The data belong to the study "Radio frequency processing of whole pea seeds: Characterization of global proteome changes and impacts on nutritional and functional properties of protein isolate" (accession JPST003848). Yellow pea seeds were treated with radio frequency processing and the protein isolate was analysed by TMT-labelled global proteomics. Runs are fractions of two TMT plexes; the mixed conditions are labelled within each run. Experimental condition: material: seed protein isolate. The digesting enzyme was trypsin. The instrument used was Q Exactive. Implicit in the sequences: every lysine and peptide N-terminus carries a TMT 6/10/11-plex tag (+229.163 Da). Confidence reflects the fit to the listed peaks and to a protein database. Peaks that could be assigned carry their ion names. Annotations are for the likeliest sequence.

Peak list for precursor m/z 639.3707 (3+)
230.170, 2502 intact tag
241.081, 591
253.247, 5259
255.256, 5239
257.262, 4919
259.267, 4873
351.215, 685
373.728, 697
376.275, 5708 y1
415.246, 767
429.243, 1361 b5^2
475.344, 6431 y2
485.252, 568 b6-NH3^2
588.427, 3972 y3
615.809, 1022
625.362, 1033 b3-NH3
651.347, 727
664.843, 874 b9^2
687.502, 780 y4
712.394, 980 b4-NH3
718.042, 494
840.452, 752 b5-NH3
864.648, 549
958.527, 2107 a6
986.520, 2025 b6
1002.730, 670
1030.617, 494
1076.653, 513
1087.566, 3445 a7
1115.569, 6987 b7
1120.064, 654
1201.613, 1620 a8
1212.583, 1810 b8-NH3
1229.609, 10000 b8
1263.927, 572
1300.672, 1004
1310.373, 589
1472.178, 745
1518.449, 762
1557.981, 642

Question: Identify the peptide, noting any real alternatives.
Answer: RQQSQEENVIVK (almost certain, 99%)

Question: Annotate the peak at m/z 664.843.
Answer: The peak at m/z 664.843 belongs to b9^2, i.e. the first 9 residues (RQQSQEENV), charge 2+.

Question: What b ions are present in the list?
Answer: b5, b6, b7, b8 and b9.

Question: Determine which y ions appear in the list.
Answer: y1, y2, y3 and y4.

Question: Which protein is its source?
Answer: Vicilin (P13918, Pisum sativum), residues 215 to 226; number of other genes with the same peptide: 5.